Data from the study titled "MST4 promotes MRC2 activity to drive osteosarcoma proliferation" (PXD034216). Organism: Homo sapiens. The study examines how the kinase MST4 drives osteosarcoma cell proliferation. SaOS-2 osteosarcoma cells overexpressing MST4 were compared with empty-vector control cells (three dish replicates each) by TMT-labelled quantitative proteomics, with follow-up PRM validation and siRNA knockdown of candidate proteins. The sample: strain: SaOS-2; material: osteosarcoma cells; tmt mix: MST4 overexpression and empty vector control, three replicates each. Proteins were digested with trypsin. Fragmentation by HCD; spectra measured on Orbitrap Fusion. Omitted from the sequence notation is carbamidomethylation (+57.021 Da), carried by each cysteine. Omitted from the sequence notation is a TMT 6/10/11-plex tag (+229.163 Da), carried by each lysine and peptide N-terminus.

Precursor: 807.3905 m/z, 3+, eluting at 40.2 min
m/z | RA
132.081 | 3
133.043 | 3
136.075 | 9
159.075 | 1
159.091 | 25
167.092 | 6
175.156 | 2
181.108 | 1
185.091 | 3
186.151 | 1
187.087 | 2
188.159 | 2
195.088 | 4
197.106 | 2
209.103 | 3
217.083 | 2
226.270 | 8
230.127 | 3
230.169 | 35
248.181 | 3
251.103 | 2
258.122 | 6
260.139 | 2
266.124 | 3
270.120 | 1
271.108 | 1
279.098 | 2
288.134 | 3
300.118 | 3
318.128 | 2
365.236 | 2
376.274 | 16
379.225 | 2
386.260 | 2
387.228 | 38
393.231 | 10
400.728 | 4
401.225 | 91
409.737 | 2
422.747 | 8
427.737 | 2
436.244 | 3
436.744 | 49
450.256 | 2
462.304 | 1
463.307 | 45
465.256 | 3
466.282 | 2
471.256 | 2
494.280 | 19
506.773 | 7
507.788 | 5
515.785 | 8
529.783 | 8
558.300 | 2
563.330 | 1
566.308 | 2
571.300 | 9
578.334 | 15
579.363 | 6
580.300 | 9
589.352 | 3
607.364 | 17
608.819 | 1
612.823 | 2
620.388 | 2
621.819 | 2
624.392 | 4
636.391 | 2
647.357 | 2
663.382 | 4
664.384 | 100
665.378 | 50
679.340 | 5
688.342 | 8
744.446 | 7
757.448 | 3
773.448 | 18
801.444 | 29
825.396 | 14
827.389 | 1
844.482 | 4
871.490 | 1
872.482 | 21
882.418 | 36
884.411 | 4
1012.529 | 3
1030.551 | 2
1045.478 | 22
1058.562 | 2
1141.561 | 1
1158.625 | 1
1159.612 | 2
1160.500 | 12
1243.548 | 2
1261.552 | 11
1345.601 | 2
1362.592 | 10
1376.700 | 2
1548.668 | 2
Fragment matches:
* 376.274 = y1+
* 463.307 = y2+
* 578.334 = y3+
* 825.396 = y5+
* 882.418 = y6+
* 1045.478 = y7+
* 1160.500 = y8+
* 1261.552 = y9+
* 1362.592 = y10+
* 1548.668 = y11+
* 393.231 = b1+
* 494.280 = b2+
* 607.364 = b3+
* 664.384 = b4+
* 801.444 = b5+
* 401.225 = b5++
* 872.482 = b6+
* 436.744 = b6++
* 1058.562 = b7+
* 529.783 = b7++
* 1159.612 = b8+
* 580.300 = b8++
* 688.342 = b10++
* 647.357 = y4-H2O+
* 1243.548 = y9-H2O+
* 589.352 = b3-H2O+
* 427.737 = b6-H2O++
* 571.300 = b8-H2O++
* 621.819 = b9-H2O++
* 679.340 = b10-H2O++
* 365.236 = a1+
* 466.282 = a2+
* 579.363 = a3+
* 636.391 = a4+
* 773.448 = a5+
* 844.482 = a6+
* 167.092 = int(GH-CO)
* 181.108 = int(HA-CO)
* 195.088 = int(GH)
* 209.103 = int(HA)
* 217.083 = int(TD)
* 230.127 = int(AW-CO)
* 251.103 = int(DY-CO)
* 258.122 = int(AW)
* 260.139 = int(WT-CO)
* 266.124 = int(GHA)
* 270.120 = int(WT-H2O)
* 279.098 = int(DY)
* 288.134 = int(WT)
* 300.118 = int(TTD-H2O)
* 318.128 = int(TTD)
* 133.043 = immonium C(cam)
* 136.075 = immonium Y
* 159.091 = immonium W
* 230.169 = tag ion
Putative peptide: YTIGHAWTTDYGCSDSK - very high
Modifications: only the fixed ones
Mass error: -1.0 ppm
Neutral mass: 2419.150 Da
Order not fixed by the main ion series: C13-S14